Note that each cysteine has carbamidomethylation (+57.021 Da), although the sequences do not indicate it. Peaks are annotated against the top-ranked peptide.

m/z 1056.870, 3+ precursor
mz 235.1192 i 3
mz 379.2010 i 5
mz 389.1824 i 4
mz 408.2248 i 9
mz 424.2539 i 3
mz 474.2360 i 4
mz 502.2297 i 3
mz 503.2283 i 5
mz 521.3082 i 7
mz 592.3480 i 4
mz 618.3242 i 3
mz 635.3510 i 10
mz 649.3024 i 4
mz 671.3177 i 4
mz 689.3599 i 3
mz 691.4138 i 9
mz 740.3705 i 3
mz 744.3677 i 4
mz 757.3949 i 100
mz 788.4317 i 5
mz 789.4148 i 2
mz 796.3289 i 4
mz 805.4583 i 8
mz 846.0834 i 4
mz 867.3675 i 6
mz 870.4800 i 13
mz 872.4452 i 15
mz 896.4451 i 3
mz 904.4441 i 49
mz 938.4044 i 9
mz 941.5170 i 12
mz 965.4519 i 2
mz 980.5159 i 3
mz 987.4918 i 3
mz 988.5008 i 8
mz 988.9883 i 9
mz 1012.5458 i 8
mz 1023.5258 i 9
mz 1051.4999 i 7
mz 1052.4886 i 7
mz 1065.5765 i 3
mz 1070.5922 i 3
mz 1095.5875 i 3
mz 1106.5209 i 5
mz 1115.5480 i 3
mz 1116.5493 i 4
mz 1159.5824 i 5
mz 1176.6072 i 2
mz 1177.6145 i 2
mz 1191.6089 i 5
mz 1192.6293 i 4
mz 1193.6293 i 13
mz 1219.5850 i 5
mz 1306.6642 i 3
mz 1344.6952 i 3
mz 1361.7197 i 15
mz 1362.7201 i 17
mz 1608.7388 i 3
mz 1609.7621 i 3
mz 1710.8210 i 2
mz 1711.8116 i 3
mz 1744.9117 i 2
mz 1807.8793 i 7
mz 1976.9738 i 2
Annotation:
757.3949 y6+
379.2010 y6++
870.4800 y7+ +I
941.5170 y8+ +A
1012.5458 y9+ +A
1159.5824 y10+ +M(+15.99)
1306.6642 y11+ +F
1710.8210 y15+
1807.8793 y16+ +P
904.4441 y16++
691.4138 b7+
805.4583 b8+ +N
1065.5765 b10+ +PY
1193.6293 b11+ +Q
1361.7197 b13+ +PA
740.3705 y6-NH3+
1095.5875 y10-CH4SO+
872.4452 y16-CH4SO++
788.4317 b8-NH3+
1176.6072 b11-NH3+
1344.6952 b13-NH3+
389.1824 int PYQ
408.2248 int VPNP
424.2539 int NPVI
502.2297 int PPSGY
503.2283 int NPYQ
521.3082 int PNPVI
635.3510 int PNPVIN
649.3024 int PPSGYF
1177.6145 b11-NH3+ 13C
1362.7201 b13+ 13C
1711.8116 y15+ 13C
Leading candidate: AVPNPVINPYQPAPPSGYFM(+15.99)AAIPQTQNR(+14.02), probability 90%
Formula: C144H218N38O41S
Monoisotopic mass: 3167.5862 Da
Share of listed intensity explained: 72%
Protein's organism: Homo sapiens
Observed mass: 3167.588 Da

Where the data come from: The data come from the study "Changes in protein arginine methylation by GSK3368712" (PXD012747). Sample organism: Homo sapiens. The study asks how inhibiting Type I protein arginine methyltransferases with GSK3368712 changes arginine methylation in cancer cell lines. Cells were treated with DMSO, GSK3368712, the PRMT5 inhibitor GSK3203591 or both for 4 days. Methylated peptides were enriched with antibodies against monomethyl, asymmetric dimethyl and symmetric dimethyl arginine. Proteolysis: trypsin. How were the ions fragmented? By HCD.